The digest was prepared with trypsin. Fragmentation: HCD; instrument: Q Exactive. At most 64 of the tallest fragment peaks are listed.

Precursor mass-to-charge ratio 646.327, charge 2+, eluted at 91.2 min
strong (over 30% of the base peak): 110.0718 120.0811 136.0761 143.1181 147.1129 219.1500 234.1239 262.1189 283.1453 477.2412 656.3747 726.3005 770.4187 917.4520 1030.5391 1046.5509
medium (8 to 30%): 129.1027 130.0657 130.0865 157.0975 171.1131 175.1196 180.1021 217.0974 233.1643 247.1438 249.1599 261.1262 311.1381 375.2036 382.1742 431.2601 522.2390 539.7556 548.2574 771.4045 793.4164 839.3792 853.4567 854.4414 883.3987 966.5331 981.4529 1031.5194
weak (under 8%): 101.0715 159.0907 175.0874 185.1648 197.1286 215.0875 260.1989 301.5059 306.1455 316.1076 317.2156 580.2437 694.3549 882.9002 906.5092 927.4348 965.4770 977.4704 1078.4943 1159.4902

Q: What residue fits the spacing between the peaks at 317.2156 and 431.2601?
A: The distance between the peaks is 114.0445, which fits the residue mass of asparagine (N), 114.0429.

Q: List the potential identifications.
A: NFLM[+15.9949]NPQNGLK
Reliability: very high

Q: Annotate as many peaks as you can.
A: [(147.1129, "y1"), (260.1989, "y2"), (317.2156, "y3"), (431.2601, "y4"), (656.3747, "y6"), (770.4187, "y7"), (917.4520, "y8"), (1030.5391, "y9"), (262.1189, "b2"), (375.2036, "b3"), (522.2390, "b4"), (129.1027, "y1-H2O"), (130.0865, "y1-NH3"), (853.4567, "y8-CH4SO"), (966.5331, "y9-CH4SO"), (234.1239, "a2"), (143.1181, "internal GL-CO"), (171.1131, "internal GL"), (261.1262, "internal LM[+15.9949]"), (101.0715, "imm(Q)"), (120.0811, "imm(F)")]

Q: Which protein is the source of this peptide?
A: Ubiquitin-like domain-containing CTD phosphatase 1 (ublcp1, Q6DI37, Danio rerio), residues 257 to 267 (shared; other genes: 4).

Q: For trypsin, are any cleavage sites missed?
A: The peptide contains none.

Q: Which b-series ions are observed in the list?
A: b2, b3 and b4.